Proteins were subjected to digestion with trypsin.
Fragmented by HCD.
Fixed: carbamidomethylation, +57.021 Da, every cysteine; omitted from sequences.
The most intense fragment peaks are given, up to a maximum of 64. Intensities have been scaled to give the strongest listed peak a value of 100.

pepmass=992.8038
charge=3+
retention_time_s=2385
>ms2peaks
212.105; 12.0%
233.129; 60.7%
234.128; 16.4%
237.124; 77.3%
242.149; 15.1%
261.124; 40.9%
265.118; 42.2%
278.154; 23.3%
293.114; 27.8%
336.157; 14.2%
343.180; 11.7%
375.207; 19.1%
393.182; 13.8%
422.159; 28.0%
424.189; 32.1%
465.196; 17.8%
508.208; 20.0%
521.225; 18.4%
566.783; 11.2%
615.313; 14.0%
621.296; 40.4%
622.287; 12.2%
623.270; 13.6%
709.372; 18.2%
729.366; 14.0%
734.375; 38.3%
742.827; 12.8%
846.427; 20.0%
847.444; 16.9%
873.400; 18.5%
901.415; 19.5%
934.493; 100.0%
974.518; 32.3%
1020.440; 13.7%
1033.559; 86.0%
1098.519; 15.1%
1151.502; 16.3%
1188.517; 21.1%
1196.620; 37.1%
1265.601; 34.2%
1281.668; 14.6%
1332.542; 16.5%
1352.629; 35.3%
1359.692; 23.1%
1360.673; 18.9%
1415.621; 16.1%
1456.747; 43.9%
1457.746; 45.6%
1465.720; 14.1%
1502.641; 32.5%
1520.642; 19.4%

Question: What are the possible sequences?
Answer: TYAEIEGHSAEGSTSPYYVSLILDDMK
Assignment confidence: firm
Other candidates: none

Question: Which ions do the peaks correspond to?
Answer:
278.154,y2
393.182,y3
508.208,y4
621.296,y5
734.375,y6
847.444,y7
934.493,y8
1033.559,y9
1196.620,y10
1359.692,y11
1456.747,y12
265.118,b2
336.157,b3
465.196,b4
901.415,b8
1188.517,b11
623.270,b12++
1520.642,b15
1415.621,b26++
261.124,y2-NH3
1098.519,y20-NH3++
1502.641,b15-H2O
237.124,a2
424.189,int(PYY)
1457.746,y12 isotope

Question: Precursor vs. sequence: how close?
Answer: The computed m/z is 992.7988; the error is therefore +5.0 ppm.

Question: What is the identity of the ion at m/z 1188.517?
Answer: Peak at m/z 1188.517, assigned b11: the first 11 residues (TYAEIEGHSAE), charge 1+.